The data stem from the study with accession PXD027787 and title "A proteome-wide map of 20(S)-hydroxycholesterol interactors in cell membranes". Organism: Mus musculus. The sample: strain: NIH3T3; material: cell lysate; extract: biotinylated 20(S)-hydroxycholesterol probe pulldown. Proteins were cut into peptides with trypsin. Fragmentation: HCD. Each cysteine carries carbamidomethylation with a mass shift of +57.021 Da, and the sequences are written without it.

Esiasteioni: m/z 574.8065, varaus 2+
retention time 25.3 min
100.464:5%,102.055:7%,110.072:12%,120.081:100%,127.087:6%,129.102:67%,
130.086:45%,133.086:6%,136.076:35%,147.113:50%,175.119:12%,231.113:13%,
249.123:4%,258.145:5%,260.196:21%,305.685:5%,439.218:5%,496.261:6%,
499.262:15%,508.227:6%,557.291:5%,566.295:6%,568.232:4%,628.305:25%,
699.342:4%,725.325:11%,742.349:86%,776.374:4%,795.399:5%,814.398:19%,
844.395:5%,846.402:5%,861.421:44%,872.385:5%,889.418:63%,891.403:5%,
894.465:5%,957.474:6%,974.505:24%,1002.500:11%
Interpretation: (carb)-ARVEENFLK - leaning
Observed mass: 1147.598 Da
Annotated peaks:
102.055 → immonium E
120.081 → immonium F
129.102 → y1-H2O
130.086 → y1-NH3
147.113 → y1
260.196 → y2
499.262 → b4
566.295 → precursor-NH3++
628.305 → b5
725.325 → b6-NH3
742.349 → b6
861.421 → a7
872.385 → b7-NH3
889.418 → b7
974.505 → a8
1002.500 → b8